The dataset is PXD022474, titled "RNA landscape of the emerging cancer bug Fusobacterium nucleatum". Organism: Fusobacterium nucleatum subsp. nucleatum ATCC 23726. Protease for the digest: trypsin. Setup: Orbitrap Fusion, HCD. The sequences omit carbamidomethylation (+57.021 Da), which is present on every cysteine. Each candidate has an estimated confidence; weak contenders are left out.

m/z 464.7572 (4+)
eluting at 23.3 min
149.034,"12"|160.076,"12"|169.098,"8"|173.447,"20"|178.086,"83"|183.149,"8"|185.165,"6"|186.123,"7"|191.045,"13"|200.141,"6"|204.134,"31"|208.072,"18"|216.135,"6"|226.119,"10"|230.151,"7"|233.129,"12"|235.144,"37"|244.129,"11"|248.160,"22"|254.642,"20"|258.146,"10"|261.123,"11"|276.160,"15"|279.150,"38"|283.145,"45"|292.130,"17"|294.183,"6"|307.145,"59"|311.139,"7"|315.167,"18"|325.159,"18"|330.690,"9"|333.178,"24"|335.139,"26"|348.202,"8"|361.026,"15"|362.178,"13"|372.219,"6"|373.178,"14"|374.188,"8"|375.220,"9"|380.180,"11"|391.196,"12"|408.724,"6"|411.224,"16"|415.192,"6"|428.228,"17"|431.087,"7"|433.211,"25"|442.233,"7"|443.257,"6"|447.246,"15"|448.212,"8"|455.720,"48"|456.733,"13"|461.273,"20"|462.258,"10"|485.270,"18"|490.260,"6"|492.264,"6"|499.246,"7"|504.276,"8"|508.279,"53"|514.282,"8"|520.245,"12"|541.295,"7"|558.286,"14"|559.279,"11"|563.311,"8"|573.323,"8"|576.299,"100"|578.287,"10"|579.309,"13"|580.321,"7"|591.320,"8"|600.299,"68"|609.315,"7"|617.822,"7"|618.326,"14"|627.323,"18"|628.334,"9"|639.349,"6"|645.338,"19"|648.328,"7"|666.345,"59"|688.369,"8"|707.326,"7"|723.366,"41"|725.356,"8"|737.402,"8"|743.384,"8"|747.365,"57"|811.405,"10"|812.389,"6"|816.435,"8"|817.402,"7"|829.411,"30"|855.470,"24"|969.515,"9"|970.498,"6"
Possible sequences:
#1 APSKDLFKNPIHPYTK (strong)
Mods: none
Molecular formula: C87H134N22O23
Precursor mass error: +0.3 ppm
Share of listed intensity explained: 14%
Bonds covered: 8 of 15
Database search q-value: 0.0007
Protein: ABC transporter, ATP-binding protein (oppF4, D5RBU9)
Location: 232-247
Species: Fusobacterium nucleatum
Measured neutral mass: 1855.000 Da
Order not fixed by the main ion series: A1-P2, S3-D5, L6-K8, P10-I11, T15-K16
Explained peaks: 169.098 -> b2; 230.151 -> y2-H2O; 248.160 -> y2; 254.642 -> y4^2; 411.224 -> y3; 485.270 -> y8^2; 490.260 -> y4-H2O; 492.264 -> b9-H2O^2; 499.246 -> b5; 508.279 -> y4; 541.295 -> b10-NH3^2; 563.311 -> y14^3; 627.323 -> y5-H2O; 645.338 -> y5; 855.470 -> y7; 969.515 -> y8